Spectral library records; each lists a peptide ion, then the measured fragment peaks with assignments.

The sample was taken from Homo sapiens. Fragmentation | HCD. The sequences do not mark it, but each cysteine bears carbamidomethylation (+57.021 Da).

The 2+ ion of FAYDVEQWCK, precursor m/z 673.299
mz=101.071; intensity=0.03; id=immonium Q
mz=102.055; intensity=0.12; id=immonium E
mz=110.072; intensity=0.21
mz=120.081; intensity=1.00; id=immonium F
mz=129.102; intensity=0.15; id=y1-H2O
mz=130.065; intensity=0.10
mz=130.086; intensity=0.14; id=y1-NH3
mz=133.043; intensity=0.07; id=immonium C(cam)
mz=136.076; intensity=0.49; id=immonium Y
mz=147.113; intensity=0.17; id=y1
mz=159.092; intensity=0.11; id=immonium W
mz=159.113; intensity=0.04
mz=175.119; intensity=0.08
mz=179.048; intensity=0.07
mz=191.118; intensity=0.45; id=a2
mz=197.128; intensity=0.07
mz=199.180; intensity=0.07
mz=200.139; intensity=0.03
mz=201.123; intensity=0.35; id=int VE-CO
mz=202.082; intensity=0.10
mz=203.139; intensity=0.08
mz=215.139; intensity=0.16
mz=219.113; intensity=0.37; id=b2
mz=225.123; intensity=0.03
mz=227.175; intensity=0.03
mz=229.118; intensity=0.64; id=int VE
mz=243.109; intensity=0.05
mz=243.133; intensity=0.32
mz=244.165; intensity=0.03
mz=279.097; intensity=0.08; id=int YD
mz=307.143; intensity=0.16; id=y2
mz=314.171; intensity=0.06
mz=314.207; intensity=0.04
mz=328.127; intensity=0.03
mz=342.202; intensity=0.43
mz=350.132; intensity=0.06; id=int AYD
mz=356.217; intensity=0.09
mz=358.160; intensity=0.19
mz=443.250; intensity=0.13
mz=453.234; intensity=0.09
mz=471.245; intensity=0.61
mz=493.222; intensity=0.15; id=y3
mz=497.202; intensity=0.03; id=b4
mz=534.238; intensity=0.07
mz=556.328; intensity=0.04
mz=560.291; intensity=0.04
mz=584.327; intensity=0.10
mz=604.260; intensity=0.04; id=y4-NH3
mz=621.279; intensity=0.08; id=y4
mz=647.323; intensity=0.07
mz=692.364; intensity=0.03
mz=750.319; intensity=0.13; id=y5
mz=775.372; intensity=0.03
mz=849.397; intensity=0.13; id=y6
mz=889.418; intensity=0.17
mz=920.455; intensity=0.03
mz=932.446; intensity=0.04
mz=964.418; intensity=0.17; id=y7
mz=1002.519; intensity=0.16
mz=1003.504; intensity=0.10
mz=1115.593; intensity=0.13
mz=1116.581; intensity=0.08
mz=1127.484; intensity=0.20; id=y8
mz=1198.507; intensity=0.03; id=y9
Reliability: 99%

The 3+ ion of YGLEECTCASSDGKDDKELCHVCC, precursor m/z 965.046
mz=213.086; intensity=0.11
mz=221.092; intensity=0.87; id=b2
mz=241.708; intensity=0.11
mz=260.108; intensity=0.12; id=int VC
mz=289.154; intensity=0.15
mz=295.107; intensity=0.12
mz=300.156; intensity=0.29; id=int GLE
mz=307.115; intensity=0.31
mz=321.071; intensity=0.16
mz=334.176; intensity=0.20; id=b3
mz=339.079; intensity=0.90; id=y2
mz=341.073; intensity=0.20
mz=372.179; intensity=0.14; id=int LEE
mz=438.146; intensity=0.16; id=y3
mz=463.218; intensity=0.24; id=b4
mz=502.153; intensity=0.18
mz=554.851; intensity=0.14
mz=592.260; intensity=0.25; id=b5
mz=735.242; intensity=0.28; id=y5
mz=758.385; intensity=0.23
mz=760.813; intensity=0.30; id=y12(2+)
mz=770.357; intensity=0.17
mz=905.361; intensity=0.29; id=y15(2+)
mz=959.377; intensity=0.68; id=prec-NH3(3+)
mz=1020.896; intensity=0.59; id=y17(2+)
mz=1045.485; intensity=0.25
mz=1071.428; intensity=0.74; id=y18(2+)
mz=1151.429; intensity=0.63; id=y19(2+)
mz=1207.945; intensity=0.25
mz=1215.961; intensity=0.79; id=y20(2+)
mz=1220.482; intensity=0.19; id=y9
mz=1233.372; intensity=0.21
mz=1271.489; intensity=0.24; id=y21-H2O(2+)
mz=1271.980; intensity=0.68; id=y21-NH3(2+)
mz=1278.036; intensity=0.27; id=b22(2+)
mz=1279.018; intensity=0.19
mz=1280.485; intensity=1.00; id=y21(2+)
mz=1366.527; intensity=0.25
mz=1373.485; intensity=0.24; id=b12
mz=1852.743; intensity=0.21
Reliability: 99%

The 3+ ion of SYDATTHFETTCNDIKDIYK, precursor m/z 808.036
mz=178.086; intensity=0.03
mz=223.108; intensity=1.00; id=a2
mz=244.129; intensity=0.02; id=int KD
mz=251.103; intensity=0.20; id=b2
mz=279.098; intensity=0.03; id=int YD
mz=285.133; intensity=0.02; id=int HF
mz=292.129; intensity=0.04
mz=310.176; intensity=0.16; id=y2
mz=357.214; intensity=0.04; id=int DIK
mz=363.166; intensity=0.02
mz=366.130; intensity=0.22; id=b3
mz=372.159; intensity=0.02
mz=390.110; intensity=0.03; id=int CND
mz=423.259; intensity=0.09; id=y3
mz=520.277; intensity=0.08; id=y4-H2O
mz=526.224; intensity=0.02
mz=538.289; intensity=0.07; id=y4
mz=584.791; intensity=0.06; id=y9(2+)
mz=587.297; intensity=0.02
mz=616.268; intensity=0.03
mz=666.380; intensity=0.10; id=y5
mz=673.297; intensity=0.02
mz=686.330; intensity=0.10; id=y17(3+)
mz=687.322; intensity=0.09
mz=724.665; intensity=0.03; id=y18(3+)
mz=759.318; intensity=0.03
mz=769.398; intensity=0.02
mz=776.326; intensity=0.02; id=b7
mz=779.466; intensity=0.08; id=y6
mz=802.032; intensity=0.03; id=prec-H2O(3+)
mz=802.356; intensity=0.15; id=prec-NH3(3+)
mz=823.887; intensity=0.08; id=y13(2+)
mz=875.373; intensity=0.03
mz=892.414; intensity=0.06; id=y14(2+)
mz=892.928; intensity=0.10
mz=894.494; intensity=0.07; id=y7
mz=942.942; intensity=0.09; id=y15(2+)
mz=943.450; intensity=0.12; id=y15(2+)+i
mz=944.440; intensity=0.03
mz=993.461; intensity=0.10; id=y16(2+)
mz=1000.432; intensity=0.09; id=b17(2+)
mz=1000.915; intensity=0.11
mz=1008.541; intensity=0.06; id=y8
mz=1009.544; intensity=0.07; id=y8+i
mz=1028.980; intensity=0.03; id=y17(2+)
mz=1029.495; intensity=0.10
mz=1029.980; intensity=0.06
mz=1052.433; intensity=0.08; id=b9
mz=1053.450; intensity=0.07
mz=1056.961; intensity=0.03; id=b18(2+)
mz=1060.467; intensity=0.03
mz=1077.478; intensity=0.03; id=y18-H2O(2+)
mz=1077.984; intensity=0.07; id=y18-NH3(2+)
mz=1086.503; intensity=0.29; id=y18(2+)
mz=1141.533; intensity=0.07
mz=1153.474; intensity=0.06; id=b10
mz=1155.501; intensity=0.03
mz=1168.565; intensity=0.08; id=y9
mz=1224.533; intensity=0.06
mz=1236.515; intensity=0.03; id=b11-H2O
mz=1269.625; intensity=0.03; id=y10
mz=1325.663; intensity=0.07
mz=1646.773; intensity=0.03; id=y13
mz=1647.771; intensity=0.06; id=y13+i
Reliability: 99%

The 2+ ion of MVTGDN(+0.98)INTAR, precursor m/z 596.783
mz=101.072; intensity=0.05
mz=102.055; intensity=0.04
mz=104.054; intensity=0.26; id=immonium M
mz=110.072; intensity=0.04
mz=120.081; intensity=0.11
mz=129.067; intensity=0.03
mz=129.103; intensity=0.29
mz=130.087; intensity=0.15
mz=133.044; intensity=0.09
mz=136.076; intensity=0.37
mz=141.103; intensity=0.05
mz=147.114; intensity=0.21
mz=158.101; intensity=0.26
mz=159.077; intensity=0.05; id=int TG
mz=169.134; intensity=0.12
mz=173.129; intensity=0.14; id=int VT-CO
mz=175.120; intensity=0.17; id=y1
mz=183.114; intensity=0.05; id=int VT-H2O
mz=185.165; intensity=0.26
mz=200.102; intensity=0.04
mz=200.139; intensity=0.05; id=int IN-CO
mz=201.124; intensity=0.28; id=int VT
mz=203.104; intensity=0.03
mz=203.122; intensity=1.00; id=a2
mz=213.160; intensity=0.12
mz=217.137; intensity=0.03
mz=227.103; intensity=0.03
mz=228.135; intensity=0.04; id=int IN
mz=229.118; intensity=0.04; id=int N(+0.98)I
mz=231.117; intensity=0.25; id=b2
mz=233.133; intensity=0.25
mz=235.107; intensity=0.03
mz=242.150; intensity=0.03
mz=244.166; intensity=0.10
mz=246.156; intensity=0.04; id=y2
mz=255.148; intensity=0.04
mz=261.127; intensity=0.10
mz=332.165; intensity=0.09; id=b3
mz=437.181; intensity=0.03
mz=461.244; intensity=0.05; id=y4
mz=481.733; intensity=0.03; id=y9(2+)
mz=489.722; intensity=0.03
mz=522.257; intensity=0.03; id=y10-H2O(2+)
mz=533.274; intensity=0.03
mz=536.251; intensity=0.03
mz=564.284; intensity=0.03
mz=565.271; intensity=0.03
mz=574.330; intensity=0.16; id=y5
mz=600.243; intensity=0.17
mz=689.351; intensity=0.12; id=y6
mz=690.316; intensity=0.03
mz=763.314; intensity=0.08
mz=804.387; intensity=0.11; id=y7
mz=860.407; intensity=0.15
mz=861.407; intensity=0.37; id=y8
mz=873.429; intensity=0.05
mz=877.355; intensity=0.04
mz=931.451; intensity=0.19
mz=962.456; intensity=0.77; id=y9
mz=967.397; intensity=0.03
mz=980.432; intensity=0.03
mz=991.406; intensity=0.03
mz=992.405; intensity=0.04
mz=1078.421; intensity=0.09
Reliability: 99%

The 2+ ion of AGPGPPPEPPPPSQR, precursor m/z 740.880
mz=111.692; intensity=0.03
mz=126.055; intensity=0.04
mz=127.087; intensity=0.02; id=int GP-CO
mz=149.045; intensity=0.04
mz=155.082; intensity=0.09; id=int GP
mz=167.055; intensity=0.02
mz=175.119; intensity=0.02; id=y1
mz=195.113; intensity=0.04; id=int PP
mz=208.108; intensity=0.13; id=b3-H2O
mz=221.085; intensity=0.03
mz=225.042; intensity=0.02
mz=226.118; intensity=0.03; id=b3
mz=227.102; intensity=0.02; id=int PE
mz=238.118; intensity=0.02
mz=239.095; intensity=0.03
mz=252.134; intensity=0.03; id=int PGP
mz=255.144; intensity=0.04; id=a4
mz=264.133; intensity=0.02
mz=265.129; intensity=0.07; id=b4-H2O
mz=281.050; intensity=0.11
mz=283.140; intensity=0.09; id=b4
mz=299.061; intensity=0.40
mz=313.800; intensity=0.02
mz=315.102; intensity=0.02
mz=324.155; intensity=0.07; id=int PPE
mz=341.018; intensity=0.09
mz=341.183; intensity=0.02
mz=344.975; intensity=0.06
mz=349.186; intensity=0.02; id=int PGPP
mz=352.196; intensity=0.04; id=a5
mz=355.071; intensity=0.03
mz=359.029; intensity=0.20
mz=362.183; intensity=0.03; id=b5-H2O
mz=380.192; intensity=0.12; id=b5
mz=389.715; intensity=0.20; id=y7(2+)
mz=406.208; intensity=0.02
mz=415.036; intensity=0.08
mz=421.208; intensity=0.15; id=int PPPE
mz=428.213; intensity=0.02
mz=436.116; intensity=0.02
mz=446.764; intensity=0.02
mz=449.254; intensity=0.02
mz=459.236; intensity=0.02; id=b6-H2O
mz=477.244; intensity=0.06; id=b6
mz=487.262; intensity=0.08; id=y4
mz=524.279; intensity=0.02
mz=529.275; intensity=0.02
mz=551.287; intensity=0.49; id=y10(2+)
mz=575.283; intensity=0.10; id=int PGPPPE
mz=584.314; intensity=0.11; id=y5
mz=599.814; intensity=0.55; id=y11(2+)
mz=676.852; intensity=0.02; id=y13(2+)
mz=677.353; intensity=0.07
mz=681.364; intensity=0.12; id=y6
mz=685.331; intensity=0.10; id=b8-H2O
mz=703.341; intensity=0.03; id=b8
mz=705.363; intensity=0.02; id=y14(2+)
mz=761.397; intensity=0.06; id=y7-NH3
mz=778.420; intensity=1.00; id=y7
mz=1004.511; intensity=0.27; id=y9
mz=1101.563; intensity=0.44; id=y10
mz=1198.617; intensity=0.11; id=y11
mz=1255.657; intensity=0.12; id=y12
mz=1256.645; intensity=0.07
Reliability: 99%